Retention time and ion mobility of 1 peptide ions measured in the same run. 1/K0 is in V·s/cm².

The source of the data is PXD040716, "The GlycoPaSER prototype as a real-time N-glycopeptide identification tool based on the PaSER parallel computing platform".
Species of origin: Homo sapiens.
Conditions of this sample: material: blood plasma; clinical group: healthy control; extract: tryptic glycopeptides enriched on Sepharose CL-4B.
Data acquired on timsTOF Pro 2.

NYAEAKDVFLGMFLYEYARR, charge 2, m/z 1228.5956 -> 1/K0 1.215, RT 21.5 min